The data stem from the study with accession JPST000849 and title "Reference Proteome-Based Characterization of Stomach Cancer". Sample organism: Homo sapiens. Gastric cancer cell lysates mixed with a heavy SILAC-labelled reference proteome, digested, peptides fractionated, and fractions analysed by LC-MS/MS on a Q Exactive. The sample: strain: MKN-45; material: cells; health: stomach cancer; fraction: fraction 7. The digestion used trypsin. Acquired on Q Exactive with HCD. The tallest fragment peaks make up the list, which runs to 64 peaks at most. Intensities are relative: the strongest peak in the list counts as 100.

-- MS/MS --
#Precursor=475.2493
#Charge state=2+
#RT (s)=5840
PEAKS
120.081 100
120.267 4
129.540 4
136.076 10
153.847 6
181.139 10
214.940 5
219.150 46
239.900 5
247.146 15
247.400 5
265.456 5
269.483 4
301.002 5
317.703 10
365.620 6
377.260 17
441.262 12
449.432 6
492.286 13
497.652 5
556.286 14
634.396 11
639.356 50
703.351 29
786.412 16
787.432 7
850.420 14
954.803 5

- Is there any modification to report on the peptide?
  Yes - oxidation on M6 and a heavy SILAC label on R7.

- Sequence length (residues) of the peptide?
  It contains 7 residues.

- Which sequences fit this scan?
  VFFDLM(+15.99)R(+6.02)
Est. probability: 0.99

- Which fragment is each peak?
  181.14: y1+, 441.26: y3+, 556.29: y4+, 703.35: y5+, 850.42: y6+, 247.15: b2+, 377.26: y3-CH4SO+, 492.29: y4-CH4SO+, 639.36: y5-CH4SO+, 219.15: a2+, 120.08: immonium F

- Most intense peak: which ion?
  Identity of m/z 120.081: immonium F - the immonium ion of phenylalanine.

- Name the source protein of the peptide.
  Ras-related protein Ral-A (RALA, P11233), residues 167 to 173 (other genes whose proteins hold it: 1).